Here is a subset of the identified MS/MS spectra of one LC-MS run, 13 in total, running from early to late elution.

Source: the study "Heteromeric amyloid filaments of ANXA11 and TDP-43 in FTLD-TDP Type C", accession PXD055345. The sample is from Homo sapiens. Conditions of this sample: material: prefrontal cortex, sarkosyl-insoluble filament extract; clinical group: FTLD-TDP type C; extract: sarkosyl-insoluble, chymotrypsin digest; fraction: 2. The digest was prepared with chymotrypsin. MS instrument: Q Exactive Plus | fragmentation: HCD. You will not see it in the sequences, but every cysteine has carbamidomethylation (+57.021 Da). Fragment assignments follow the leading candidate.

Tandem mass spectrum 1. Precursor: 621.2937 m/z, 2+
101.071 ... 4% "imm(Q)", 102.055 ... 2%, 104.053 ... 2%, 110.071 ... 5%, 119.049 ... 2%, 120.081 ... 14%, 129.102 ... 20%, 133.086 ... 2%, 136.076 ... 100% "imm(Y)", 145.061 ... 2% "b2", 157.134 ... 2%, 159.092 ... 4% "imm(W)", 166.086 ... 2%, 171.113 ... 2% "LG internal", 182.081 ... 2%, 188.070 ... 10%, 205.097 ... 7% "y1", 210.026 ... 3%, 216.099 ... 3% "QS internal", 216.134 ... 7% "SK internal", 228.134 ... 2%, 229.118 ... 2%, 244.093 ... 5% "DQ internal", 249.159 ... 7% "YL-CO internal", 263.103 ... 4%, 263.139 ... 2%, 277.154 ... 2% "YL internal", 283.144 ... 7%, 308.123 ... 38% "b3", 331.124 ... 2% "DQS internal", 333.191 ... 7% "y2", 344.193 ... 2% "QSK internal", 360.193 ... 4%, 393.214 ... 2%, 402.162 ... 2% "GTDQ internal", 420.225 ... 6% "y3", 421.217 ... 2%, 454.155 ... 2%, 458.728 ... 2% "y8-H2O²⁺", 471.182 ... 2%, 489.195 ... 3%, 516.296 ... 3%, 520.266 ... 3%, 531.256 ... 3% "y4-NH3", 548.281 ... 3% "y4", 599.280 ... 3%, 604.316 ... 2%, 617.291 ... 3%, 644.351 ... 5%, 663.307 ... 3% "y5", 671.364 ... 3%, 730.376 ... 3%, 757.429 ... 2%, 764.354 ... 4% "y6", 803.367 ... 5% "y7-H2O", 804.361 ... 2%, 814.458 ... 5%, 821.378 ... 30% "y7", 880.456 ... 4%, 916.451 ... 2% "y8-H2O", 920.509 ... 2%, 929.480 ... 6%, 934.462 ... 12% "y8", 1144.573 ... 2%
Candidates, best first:
- SGYLGTDQSKW	confident
Chemical formula: C55H80N14O19; Monoisotopic mass: 1240.5724 Da; Bond coverage: 9 of 10

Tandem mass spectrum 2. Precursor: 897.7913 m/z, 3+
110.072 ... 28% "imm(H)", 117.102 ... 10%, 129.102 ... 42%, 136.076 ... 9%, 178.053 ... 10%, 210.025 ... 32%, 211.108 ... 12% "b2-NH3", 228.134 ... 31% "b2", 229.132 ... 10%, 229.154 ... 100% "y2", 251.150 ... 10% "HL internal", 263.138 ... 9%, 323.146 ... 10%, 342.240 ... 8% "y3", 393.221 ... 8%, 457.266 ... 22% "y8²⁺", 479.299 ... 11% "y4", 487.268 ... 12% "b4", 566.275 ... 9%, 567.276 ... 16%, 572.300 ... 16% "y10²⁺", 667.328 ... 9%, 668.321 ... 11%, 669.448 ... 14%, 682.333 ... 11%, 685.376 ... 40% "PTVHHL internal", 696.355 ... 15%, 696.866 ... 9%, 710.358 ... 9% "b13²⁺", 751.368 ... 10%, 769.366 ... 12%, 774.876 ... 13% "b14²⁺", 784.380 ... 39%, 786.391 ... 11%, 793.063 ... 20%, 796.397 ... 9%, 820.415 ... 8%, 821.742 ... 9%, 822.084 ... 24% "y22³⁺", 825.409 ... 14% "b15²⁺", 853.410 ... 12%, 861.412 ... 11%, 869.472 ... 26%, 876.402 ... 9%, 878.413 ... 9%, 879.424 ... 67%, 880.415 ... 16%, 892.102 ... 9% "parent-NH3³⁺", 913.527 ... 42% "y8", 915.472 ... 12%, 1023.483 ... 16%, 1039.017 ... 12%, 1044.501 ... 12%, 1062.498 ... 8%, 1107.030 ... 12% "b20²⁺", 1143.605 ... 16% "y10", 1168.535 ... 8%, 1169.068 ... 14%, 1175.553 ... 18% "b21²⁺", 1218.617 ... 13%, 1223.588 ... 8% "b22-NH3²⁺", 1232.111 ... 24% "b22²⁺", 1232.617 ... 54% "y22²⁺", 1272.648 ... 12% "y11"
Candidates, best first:
- VQKMETKTESSGIETEPTVHHLPL	probable
Chemical formula: C116H191N31O40S; Monoisotopic mass: 2690.3585 Da; Bond coverage: 9 of 23

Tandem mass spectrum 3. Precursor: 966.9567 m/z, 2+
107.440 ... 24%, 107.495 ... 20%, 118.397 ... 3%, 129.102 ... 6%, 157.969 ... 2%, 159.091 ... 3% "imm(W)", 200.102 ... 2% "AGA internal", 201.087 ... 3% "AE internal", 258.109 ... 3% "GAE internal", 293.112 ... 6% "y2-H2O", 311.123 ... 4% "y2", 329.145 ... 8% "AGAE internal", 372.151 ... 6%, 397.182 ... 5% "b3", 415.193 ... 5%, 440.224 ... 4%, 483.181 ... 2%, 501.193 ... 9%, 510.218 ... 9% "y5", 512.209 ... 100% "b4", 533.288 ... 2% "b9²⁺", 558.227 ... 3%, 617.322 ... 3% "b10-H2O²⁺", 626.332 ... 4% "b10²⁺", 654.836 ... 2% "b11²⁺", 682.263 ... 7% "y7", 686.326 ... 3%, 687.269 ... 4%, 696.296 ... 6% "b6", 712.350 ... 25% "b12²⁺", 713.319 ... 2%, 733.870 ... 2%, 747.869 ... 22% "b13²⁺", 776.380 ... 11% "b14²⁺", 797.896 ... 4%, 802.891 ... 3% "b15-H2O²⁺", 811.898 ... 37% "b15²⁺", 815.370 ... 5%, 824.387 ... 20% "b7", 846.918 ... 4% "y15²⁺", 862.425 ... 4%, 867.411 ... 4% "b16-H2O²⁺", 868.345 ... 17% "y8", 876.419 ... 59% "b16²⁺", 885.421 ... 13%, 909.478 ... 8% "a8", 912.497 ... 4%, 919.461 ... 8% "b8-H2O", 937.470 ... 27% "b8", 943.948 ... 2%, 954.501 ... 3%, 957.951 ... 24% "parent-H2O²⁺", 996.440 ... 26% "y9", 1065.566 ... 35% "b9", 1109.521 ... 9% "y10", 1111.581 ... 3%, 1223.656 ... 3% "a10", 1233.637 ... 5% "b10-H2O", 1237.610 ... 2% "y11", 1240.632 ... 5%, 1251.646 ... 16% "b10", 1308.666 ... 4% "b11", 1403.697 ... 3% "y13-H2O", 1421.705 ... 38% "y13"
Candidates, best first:
- [-17.0265]-QERDPSKIKWGDAGAEY	confident
Chemical formula: C85H125N23O29; Monoisotopic mass: 1931.9014 Da; Bond coverage: 14 of 16

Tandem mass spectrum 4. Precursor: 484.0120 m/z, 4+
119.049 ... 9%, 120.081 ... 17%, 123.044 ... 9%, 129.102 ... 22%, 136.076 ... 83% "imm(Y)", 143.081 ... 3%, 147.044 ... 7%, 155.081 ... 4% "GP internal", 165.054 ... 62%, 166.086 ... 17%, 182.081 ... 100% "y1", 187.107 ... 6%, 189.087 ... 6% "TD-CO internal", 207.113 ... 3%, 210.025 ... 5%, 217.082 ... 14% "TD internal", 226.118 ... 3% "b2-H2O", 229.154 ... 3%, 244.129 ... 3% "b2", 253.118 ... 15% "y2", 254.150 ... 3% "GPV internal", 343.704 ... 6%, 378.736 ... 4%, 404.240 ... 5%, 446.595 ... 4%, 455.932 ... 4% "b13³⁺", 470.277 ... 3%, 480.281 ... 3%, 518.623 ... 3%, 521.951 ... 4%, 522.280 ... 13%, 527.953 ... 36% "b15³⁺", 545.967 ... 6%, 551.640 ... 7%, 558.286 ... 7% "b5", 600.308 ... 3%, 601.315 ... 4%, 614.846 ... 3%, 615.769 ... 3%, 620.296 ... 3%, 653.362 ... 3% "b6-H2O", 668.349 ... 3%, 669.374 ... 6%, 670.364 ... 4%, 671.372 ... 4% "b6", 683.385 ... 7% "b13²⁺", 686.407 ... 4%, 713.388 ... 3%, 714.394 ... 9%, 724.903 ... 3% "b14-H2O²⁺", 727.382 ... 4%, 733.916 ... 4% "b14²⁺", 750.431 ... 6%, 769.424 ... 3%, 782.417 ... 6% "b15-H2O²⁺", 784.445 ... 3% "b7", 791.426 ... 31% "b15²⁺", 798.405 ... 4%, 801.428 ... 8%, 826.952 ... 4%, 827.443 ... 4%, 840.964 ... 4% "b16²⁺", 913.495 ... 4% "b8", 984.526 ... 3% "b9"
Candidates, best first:
- KDEGKLLEAKGPVTDVAY	confident
Chemical formula: C86H141N21O29; Monoisotopic mass: 1932.0204 Da; Bond coverage: 11 of 17

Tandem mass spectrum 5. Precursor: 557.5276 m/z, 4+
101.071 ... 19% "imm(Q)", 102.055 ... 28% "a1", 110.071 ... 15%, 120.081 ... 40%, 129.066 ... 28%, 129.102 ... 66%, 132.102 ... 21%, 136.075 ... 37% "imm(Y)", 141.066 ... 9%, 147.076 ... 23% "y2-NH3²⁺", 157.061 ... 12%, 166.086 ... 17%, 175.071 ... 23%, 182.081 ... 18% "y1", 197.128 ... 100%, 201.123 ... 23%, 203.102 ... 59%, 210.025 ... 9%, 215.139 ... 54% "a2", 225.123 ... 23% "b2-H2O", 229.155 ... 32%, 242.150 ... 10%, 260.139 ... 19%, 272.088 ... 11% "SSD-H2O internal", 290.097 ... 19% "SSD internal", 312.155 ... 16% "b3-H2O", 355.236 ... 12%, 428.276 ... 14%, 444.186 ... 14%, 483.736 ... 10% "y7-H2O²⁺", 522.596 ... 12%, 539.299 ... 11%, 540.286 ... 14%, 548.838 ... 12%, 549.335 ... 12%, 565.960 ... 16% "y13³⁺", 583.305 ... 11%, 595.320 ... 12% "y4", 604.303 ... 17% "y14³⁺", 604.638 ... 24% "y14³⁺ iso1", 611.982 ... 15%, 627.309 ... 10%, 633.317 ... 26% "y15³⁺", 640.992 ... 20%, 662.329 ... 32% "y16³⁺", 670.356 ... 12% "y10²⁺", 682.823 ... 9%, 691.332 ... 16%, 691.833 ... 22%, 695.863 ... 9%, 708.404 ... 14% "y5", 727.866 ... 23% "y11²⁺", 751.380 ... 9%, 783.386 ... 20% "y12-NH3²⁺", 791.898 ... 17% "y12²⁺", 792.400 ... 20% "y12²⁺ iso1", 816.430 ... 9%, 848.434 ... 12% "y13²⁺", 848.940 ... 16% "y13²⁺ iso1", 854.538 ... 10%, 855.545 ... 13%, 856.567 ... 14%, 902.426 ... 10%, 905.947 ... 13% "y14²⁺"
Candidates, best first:
- ELSSDLQDKQVEM[+15.9949]LERKY	confident
Chemical formula: C94H155N25O35S; Monoisotopic mass: 2226.0838 Da; Bond coverage: 10 of 17

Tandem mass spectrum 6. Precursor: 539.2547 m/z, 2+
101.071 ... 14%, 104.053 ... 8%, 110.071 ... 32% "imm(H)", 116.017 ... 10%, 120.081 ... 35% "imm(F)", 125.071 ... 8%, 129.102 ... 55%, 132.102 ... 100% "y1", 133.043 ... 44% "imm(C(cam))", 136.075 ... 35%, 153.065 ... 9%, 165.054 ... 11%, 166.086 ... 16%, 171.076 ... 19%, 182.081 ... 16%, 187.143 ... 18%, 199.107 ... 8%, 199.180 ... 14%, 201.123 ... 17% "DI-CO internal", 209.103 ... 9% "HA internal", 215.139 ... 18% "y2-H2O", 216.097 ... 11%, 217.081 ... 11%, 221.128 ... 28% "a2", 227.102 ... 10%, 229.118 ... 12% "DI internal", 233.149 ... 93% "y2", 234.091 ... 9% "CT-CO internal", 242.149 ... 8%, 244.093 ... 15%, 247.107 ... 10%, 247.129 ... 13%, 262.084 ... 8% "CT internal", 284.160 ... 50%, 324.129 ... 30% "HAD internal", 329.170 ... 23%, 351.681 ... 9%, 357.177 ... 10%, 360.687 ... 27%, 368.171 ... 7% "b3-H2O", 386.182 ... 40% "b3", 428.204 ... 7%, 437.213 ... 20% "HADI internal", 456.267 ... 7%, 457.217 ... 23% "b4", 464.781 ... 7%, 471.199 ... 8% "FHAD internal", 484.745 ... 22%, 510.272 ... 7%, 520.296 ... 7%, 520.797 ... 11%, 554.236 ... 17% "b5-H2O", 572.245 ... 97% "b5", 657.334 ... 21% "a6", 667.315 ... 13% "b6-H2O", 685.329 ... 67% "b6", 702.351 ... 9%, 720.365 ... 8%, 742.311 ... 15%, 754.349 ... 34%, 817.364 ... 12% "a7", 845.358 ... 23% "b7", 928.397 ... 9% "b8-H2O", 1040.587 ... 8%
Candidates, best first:
- TFHADICTL	confident
Chemical formula: C47H72N12O15S; Monoisotopic mass: 1076.4961 Da; Bond coverage: 6 of 8

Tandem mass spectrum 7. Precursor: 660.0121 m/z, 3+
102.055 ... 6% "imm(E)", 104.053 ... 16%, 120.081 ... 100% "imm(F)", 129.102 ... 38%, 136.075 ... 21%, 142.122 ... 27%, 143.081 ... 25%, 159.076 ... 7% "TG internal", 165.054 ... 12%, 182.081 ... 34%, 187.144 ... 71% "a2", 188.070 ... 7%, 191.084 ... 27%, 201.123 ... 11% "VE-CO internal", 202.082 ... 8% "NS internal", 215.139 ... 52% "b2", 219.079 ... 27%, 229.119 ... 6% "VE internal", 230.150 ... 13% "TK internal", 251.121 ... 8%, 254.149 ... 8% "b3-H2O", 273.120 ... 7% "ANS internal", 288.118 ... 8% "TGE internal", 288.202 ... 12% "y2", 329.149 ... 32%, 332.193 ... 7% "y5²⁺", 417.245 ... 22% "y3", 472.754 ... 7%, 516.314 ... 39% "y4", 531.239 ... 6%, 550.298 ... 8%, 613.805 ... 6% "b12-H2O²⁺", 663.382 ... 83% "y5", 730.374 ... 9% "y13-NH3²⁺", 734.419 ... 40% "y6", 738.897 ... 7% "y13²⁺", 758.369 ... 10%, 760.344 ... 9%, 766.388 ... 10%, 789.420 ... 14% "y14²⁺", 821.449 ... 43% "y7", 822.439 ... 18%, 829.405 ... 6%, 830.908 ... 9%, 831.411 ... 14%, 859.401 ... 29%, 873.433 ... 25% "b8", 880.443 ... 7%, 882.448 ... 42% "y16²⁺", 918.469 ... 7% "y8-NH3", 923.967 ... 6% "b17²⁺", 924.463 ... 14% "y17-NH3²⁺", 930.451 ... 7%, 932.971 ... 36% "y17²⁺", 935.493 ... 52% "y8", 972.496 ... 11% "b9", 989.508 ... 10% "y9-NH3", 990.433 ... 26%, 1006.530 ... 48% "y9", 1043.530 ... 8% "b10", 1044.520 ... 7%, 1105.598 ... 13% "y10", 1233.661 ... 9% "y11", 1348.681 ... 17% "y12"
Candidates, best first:
- ITGETKDQVANSAFVERL	confident
Chemical formula: C85H140N24O30; Monoisotopic mass: 1977.0167 Da; Bond coverage: 16 of 17

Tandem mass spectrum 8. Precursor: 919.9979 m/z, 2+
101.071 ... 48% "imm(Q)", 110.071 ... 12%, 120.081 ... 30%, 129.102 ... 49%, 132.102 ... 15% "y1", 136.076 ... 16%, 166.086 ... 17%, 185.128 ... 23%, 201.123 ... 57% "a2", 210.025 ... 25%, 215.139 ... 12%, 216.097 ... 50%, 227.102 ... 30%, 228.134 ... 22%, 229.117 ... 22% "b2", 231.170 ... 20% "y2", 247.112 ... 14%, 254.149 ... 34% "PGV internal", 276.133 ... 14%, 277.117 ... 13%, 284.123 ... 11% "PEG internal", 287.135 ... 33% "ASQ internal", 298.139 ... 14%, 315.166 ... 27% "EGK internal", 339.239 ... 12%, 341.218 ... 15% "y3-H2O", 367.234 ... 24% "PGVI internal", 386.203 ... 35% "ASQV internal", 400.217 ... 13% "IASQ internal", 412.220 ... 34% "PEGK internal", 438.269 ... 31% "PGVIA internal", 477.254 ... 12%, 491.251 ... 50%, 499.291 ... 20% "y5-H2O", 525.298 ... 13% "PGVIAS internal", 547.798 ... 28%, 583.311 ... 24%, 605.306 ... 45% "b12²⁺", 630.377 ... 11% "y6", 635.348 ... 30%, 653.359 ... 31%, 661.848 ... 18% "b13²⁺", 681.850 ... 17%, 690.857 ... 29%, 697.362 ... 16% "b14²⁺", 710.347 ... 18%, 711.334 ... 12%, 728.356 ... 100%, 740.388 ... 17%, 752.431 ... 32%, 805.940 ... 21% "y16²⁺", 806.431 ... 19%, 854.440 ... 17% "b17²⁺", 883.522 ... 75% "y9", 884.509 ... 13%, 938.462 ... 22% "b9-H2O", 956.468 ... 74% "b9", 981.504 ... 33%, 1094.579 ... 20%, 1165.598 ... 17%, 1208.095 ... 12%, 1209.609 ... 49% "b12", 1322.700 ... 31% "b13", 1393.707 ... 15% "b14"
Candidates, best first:
- DLPEGKSTQPGVIASQVL	probable
Chemical formula: C80H135N21O28; Monoisotopic mass: 1837.9785 Da; Bond coverage: 7 of 17

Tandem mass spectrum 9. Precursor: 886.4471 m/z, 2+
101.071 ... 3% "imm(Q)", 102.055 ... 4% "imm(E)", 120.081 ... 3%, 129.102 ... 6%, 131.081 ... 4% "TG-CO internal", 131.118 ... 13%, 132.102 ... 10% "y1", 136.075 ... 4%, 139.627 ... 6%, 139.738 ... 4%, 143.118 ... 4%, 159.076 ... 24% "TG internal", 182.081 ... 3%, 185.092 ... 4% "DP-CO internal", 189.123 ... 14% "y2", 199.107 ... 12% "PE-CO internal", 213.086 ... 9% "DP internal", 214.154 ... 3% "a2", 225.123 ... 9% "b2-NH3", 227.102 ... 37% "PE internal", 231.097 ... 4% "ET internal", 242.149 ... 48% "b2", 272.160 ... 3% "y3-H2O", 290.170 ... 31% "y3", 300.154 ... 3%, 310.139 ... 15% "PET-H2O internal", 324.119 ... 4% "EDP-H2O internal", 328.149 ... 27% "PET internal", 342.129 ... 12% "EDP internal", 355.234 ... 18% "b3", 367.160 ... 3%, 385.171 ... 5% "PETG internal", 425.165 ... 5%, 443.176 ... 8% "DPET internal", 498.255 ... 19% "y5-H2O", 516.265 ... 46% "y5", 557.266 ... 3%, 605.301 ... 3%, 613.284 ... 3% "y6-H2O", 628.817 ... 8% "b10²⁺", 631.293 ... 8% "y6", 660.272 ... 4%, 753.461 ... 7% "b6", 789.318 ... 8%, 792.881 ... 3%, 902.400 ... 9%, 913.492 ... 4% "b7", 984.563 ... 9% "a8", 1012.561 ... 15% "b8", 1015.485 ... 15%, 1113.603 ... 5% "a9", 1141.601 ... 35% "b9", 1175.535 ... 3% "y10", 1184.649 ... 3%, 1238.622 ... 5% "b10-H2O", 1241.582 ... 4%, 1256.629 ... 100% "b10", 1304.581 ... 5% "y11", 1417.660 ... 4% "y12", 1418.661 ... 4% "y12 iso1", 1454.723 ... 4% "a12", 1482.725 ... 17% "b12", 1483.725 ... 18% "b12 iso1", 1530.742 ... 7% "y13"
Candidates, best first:
- LQLLERCVEDPETGL	confident
Chemical formula: C75H126N20O27S; Monoisotopic mass: 1770.8822 Da; Bond coverage: 12 of 14

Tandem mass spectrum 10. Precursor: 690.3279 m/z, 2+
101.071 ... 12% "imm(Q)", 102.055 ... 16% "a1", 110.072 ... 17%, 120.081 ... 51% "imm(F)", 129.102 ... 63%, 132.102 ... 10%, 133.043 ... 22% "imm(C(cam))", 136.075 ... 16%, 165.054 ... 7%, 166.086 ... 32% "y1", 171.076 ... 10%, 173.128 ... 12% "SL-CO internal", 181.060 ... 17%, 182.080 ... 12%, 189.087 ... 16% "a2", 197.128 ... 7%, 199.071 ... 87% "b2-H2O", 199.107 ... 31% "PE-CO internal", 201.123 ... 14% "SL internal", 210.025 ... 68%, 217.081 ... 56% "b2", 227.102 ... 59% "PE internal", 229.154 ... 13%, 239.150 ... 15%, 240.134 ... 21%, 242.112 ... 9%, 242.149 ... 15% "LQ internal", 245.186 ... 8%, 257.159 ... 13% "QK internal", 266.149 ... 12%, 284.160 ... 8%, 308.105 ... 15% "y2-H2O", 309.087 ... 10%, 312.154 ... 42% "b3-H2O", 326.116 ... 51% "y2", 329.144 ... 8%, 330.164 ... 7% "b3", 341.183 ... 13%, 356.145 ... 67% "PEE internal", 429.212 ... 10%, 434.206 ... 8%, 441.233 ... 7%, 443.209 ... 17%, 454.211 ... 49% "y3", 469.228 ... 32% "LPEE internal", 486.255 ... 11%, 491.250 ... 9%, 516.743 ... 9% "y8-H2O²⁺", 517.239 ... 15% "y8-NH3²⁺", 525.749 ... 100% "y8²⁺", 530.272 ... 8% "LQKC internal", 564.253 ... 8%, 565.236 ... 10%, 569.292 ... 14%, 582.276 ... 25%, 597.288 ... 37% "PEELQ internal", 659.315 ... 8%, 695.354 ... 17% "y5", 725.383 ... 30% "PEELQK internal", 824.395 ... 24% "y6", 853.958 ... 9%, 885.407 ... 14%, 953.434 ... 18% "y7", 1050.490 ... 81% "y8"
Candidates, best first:
- ESLPEELQKCF	confident
Chemical formula: C60H94N14O21S; Monoisotopic mass: 1378.6439 Da; Bond coverage: 8 of 10

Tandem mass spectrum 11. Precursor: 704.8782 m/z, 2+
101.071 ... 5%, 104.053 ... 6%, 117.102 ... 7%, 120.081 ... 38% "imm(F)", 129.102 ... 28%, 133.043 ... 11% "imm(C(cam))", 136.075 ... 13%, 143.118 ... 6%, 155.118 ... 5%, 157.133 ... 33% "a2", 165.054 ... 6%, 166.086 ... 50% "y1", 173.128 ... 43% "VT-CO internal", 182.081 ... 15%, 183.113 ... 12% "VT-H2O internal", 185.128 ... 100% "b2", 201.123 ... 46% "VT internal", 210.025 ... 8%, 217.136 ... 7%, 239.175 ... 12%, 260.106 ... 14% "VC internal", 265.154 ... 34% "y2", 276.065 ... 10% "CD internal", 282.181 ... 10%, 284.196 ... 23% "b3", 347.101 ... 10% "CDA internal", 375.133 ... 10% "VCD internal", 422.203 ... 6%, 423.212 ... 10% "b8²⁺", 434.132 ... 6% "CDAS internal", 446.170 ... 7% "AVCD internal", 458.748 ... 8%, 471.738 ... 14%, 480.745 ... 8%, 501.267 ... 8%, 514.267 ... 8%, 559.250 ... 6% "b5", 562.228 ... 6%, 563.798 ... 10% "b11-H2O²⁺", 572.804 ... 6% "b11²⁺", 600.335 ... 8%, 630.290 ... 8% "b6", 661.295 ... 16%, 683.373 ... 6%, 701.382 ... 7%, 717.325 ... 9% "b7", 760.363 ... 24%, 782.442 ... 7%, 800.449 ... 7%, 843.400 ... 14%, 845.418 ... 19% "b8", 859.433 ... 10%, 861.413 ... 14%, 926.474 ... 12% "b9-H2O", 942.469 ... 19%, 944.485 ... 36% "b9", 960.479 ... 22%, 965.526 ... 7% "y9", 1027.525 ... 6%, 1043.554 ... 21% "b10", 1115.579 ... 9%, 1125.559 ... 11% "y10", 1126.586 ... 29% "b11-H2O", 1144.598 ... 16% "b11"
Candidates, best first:
- LAVCDASKVVTVF	confident
Chemical formula: C63H105N15O19S; Monoisotopic mass: 1407.7432 Da; Bond coverage: 11 of 12

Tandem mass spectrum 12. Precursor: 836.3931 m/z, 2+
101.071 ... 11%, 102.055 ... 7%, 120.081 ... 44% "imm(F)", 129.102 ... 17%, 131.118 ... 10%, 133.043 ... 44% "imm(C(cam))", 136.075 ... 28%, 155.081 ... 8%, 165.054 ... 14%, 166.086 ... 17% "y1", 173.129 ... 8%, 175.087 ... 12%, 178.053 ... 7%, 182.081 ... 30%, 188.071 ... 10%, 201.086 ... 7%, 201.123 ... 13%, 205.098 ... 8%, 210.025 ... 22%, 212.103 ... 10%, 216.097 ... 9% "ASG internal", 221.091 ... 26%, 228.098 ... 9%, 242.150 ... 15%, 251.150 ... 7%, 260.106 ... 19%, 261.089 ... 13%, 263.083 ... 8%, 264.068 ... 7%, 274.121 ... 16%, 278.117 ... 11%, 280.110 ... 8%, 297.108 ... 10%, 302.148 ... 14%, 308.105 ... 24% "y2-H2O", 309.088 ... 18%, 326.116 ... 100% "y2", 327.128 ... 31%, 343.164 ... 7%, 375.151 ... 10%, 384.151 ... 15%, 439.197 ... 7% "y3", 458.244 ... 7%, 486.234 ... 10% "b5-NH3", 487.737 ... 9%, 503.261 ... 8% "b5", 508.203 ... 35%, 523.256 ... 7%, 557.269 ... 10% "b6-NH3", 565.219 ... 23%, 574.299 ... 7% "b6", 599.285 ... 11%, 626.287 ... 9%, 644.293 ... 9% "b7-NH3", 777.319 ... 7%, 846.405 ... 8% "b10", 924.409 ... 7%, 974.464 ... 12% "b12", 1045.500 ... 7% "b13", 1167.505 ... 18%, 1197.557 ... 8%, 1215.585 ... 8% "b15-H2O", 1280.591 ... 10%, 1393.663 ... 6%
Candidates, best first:
- FAGNLASGGAAGATSLCF	probable
Chemical formula: C72H110N20O24S; Monoisotopic mass: 1670.7723 Da; Bond coverage: 8 of 17

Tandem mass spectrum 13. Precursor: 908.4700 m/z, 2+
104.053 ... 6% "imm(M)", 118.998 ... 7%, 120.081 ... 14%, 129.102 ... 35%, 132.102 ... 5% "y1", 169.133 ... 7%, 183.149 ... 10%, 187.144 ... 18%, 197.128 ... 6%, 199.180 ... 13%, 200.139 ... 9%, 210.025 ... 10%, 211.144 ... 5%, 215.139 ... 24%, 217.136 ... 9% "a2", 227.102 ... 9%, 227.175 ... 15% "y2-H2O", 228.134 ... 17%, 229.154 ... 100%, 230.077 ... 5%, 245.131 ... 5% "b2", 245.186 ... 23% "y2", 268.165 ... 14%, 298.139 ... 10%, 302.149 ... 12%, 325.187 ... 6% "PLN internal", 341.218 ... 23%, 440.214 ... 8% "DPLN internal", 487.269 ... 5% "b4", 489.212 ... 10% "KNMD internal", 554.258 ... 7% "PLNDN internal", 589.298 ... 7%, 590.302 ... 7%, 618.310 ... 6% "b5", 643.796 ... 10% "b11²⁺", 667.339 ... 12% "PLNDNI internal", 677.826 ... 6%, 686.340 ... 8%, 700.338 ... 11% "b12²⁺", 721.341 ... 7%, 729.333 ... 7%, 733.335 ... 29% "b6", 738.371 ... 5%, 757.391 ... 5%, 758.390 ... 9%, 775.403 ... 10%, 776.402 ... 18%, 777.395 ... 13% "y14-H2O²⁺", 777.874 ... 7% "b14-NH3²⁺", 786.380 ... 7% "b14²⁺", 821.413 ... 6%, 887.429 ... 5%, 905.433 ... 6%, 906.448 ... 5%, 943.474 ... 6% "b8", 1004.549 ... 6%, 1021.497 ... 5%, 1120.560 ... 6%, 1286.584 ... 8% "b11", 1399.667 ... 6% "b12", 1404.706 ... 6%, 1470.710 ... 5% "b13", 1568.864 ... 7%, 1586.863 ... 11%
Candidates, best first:
- LMKNMDPLNDNIATLL	confident
Chemical formula: C78H134N20O25S2; Monoisotopic mass: 1814.9270 Da; Bond coverage: 10 of 15